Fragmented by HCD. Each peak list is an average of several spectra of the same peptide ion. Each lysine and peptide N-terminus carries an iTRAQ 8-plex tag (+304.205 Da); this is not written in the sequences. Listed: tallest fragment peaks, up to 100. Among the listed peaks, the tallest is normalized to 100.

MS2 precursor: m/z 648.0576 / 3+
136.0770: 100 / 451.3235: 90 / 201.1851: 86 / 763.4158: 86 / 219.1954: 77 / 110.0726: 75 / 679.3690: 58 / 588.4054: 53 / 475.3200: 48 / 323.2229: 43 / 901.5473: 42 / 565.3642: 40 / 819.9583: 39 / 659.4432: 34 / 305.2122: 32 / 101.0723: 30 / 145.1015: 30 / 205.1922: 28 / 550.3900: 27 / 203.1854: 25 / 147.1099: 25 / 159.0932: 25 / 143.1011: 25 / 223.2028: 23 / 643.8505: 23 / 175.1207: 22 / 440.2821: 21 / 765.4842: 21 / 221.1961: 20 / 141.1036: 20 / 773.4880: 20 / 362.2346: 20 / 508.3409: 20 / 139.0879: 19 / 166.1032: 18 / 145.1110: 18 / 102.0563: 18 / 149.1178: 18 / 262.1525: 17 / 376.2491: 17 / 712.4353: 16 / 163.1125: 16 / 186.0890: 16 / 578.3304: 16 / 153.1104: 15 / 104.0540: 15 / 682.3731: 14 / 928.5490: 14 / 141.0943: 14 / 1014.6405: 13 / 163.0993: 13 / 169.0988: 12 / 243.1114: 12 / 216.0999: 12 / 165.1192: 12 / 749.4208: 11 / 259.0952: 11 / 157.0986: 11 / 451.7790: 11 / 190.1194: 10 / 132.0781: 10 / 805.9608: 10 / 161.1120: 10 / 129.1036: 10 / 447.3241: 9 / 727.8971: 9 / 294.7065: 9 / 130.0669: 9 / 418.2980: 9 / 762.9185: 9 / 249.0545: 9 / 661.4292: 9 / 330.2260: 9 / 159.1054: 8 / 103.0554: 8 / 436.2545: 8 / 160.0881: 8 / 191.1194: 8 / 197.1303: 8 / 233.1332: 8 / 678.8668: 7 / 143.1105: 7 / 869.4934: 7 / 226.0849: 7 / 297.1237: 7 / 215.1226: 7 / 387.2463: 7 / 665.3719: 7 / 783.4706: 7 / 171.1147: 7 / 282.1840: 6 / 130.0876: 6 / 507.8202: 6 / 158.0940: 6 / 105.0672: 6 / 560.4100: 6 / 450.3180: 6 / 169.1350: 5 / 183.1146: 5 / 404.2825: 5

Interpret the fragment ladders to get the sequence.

In neutral form, the 3+ precursor at m/z 648.0576 has a mass of 1941.151 Da.

Start at 19.018 (water plus a proton) and follow the y series from the C-terminus:
y1 451.3235: +432.3057 = K(+304.21)
y2 550.3900: +99.0665 = V
y4 765.4842: +215.0942 = a gap that may be N + T, or Q + S (this step gives no order)
y5 928.5490: +163.0648 = Y
From the last y ion to the whole peptide (MH+): 1013.61 = an unread stretch

b ions read from the N-terminal end; the starting point is a proton (1.007):
b1 362.2346: +361.2273 = G with the terminal +304.21
b2 475.3200: +113.0854 = L/I
b3 588.4054: +113.0854 = L/I
b4 659.4432: +71.0378 = A
b5 773.4880: +114.0448 = N
b6 901.5473: +128.0593 = Q
b7 1014.6405: +113.0932 = L/I

From these steps alone: GLLANQLY(215.0942 Da)VK. Each L may be isoleucine.

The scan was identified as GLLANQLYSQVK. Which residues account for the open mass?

The gap of 215.0942 is SQ, calculated 215.091.
Whole peptide: calculated 1941.151 Da, measured 1941.151.

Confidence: 99%
Explained peaks:
y1 451.3235
y2 550.3900
y4 765.4842
y5 928.5490
b1 362.2346
b2 475.3200
b3 588.4054
b4 659.4432
b5 773.4880
b6 901.5473
b7 1014.6405
y3-NH3 661.4292
a2 447.3241
a3 560.4100
imm. Q 101.0723
imm. Y 136.0770
cleaved tag 305.2122